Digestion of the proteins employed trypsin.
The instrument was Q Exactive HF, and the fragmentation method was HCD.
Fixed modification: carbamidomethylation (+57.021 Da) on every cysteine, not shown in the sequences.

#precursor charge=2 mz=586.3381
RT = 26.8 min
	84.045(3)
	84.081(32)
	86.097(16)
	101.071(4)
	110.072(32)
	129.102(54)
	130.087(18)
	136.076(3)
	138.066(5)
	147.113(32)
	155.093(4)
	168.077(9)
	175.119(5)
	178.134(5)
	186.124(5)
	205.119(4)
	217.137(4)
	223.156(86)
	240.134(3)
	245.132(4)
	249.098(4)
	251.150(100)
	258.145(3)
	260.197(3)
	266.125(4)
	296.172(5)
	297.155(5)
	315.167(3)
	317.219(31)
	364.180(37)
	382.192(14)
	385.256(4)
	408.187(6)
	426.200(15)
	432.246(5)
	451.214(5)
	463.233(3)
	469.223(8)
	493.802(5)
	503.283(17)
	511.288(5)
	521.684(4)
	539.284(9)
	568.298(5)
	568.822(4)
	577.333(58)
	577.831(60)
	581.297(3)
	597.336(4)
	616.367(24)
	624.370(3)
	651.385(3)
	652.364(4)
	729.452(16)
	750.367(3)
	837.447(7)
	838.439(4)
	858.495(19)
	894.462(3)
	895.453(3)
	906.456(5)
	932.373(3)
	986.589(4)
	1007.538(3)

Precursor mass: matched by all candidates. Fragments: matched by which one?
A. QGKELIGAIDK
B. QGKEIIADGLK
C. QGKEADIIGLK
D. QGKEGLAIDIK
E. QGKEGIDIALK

QGKEIIADGLK, candidate B. b and y ions matched in the spectrum: 7 for A, 10 for B, 7 for C, 6 for D and 6 for E.

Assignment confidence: 99%
Peak identities:
  84.045 E-18 immonium
  84.081 K-17 immonium
  86.097 L/I immonium
  101.071 a1
  129.102 y1-18
  130.087 y1-17
  147.113 y1
  168.077 b2-18
  186.124 internal GK
  240.134 internal KE-18
  258.145 internal KE
  260.197 y2
  296.172 b3-18
  297.155 b3-17
  315.167 internal GKE
  317.219 y3
  426.200 b4-17
  432.246 y4
  493.802 y9^2+
  503.283 y5
  539.284 b5-17
  577.333 p-18^2+
  577.831 p-17^2+
  616.367 y6
  651.385 b6-18
  652.364 b6-17
  729.452 y7
  837.447 b8-18
  838.439 b8-17
  858.495 y8
  894.462 b9-18
  895.453 b9-17
  986.589 y9